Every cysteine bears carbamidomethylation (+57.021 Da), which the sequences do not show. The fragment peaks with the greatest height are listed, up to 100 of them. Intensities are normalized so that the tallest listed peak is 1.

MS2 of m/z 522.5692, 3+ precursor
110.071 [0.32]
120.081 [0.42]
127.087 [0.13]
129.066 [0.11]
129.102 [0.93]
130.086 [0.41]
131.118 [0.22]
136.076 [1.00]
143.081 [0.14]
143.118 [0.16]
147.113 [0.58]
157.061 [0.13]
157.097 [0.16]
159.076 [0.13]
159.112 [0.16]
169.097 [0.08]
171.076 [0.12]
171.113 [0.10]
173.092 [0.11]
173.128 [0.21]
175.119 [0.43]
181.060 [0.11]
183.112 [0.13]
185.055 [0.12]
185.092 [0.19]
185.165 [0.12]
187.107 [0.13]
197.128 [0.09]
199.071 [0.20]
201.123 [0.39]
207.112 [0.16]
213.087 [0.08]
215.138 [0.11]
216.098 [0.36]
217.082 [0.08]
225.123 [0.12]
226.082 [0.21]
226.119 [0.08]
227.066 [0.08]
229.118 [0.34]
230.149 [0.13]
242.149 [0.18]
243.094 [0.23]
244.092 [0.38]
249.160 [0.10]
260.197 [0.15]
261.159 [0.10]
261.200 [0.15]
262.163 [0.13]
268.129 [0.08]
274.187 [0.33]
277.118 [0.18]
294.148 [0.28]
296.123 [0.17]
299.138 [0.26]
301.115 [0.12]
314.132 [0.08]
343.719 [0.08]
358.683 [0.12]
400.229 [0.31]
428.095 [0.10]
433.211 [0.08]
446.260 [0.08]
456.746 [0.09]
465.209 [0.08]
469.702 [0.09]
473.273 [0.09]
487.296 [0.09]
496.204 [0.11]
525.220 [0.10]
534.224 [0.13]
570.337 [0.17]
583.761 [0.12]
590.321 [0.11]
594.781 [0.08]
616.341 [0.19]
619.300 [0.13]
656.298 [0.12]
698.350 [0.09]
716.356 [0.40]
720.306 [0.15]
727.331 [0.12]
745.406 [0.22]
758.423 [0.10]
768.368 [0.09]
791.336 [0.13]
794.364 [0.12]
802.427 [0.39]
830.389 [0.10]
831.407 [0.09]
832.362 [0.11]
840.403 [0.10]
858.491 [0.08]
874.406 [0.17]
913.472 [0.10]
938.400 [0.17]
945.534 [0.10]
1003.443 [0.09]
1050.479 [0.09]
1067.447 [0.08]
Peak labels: 147.113 [y1] | 294.148 [y2] | 496.204 [y4] | 720.306 [y6] | 791.336 [y7] | 938.400 [y8] | 469.702 [y8(2+)] | 1067.447 [y9] | 534.224 [y9(2+)] | 583.761 [y10(2+)] | 244.092 [b2] | 301.115 [b3] | 129.102 [y1-18] | 130.086 [y1-17] | 230.149 [y2-64] | 277.118 [y2-17] | 656.298 [y6-64] | 727.331 [y7-64] | 874.406 [y8-64] | 1003.443 [y9-64] | 525.220 [y9-18(2+)] | 226.082 [b2-18] | 227.066 [b2-17] | 216.098 [a2] | 110.071 [H immonium] | 120.081 [F immonium]
Putative IDs:
1) NEGVVEFASHSDM[Oxidation]K - 99%
Mods: oxidation on M13
Calculated mass: 1564.6828 Da
Error: +1.9 ppm
Matched intensity: 34%
From protein: Serine/arginine-rich splicing factor 5 (srsf5a, Q6TGT9)
Position in protein: 150-163
Protein's organism: Danio rerio
Measured neutral mass: 1564.686 Da
Order not shown by the fragments: N1-E2, S9-H10, S11-D12

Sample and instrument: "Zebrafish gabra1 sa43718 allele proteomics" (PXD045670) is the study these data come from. Sample source (organism): Danio rerio. Sample details: material: whole brain homogenate. Digestion of the proteins employed trypsin. Run on Q Exactive.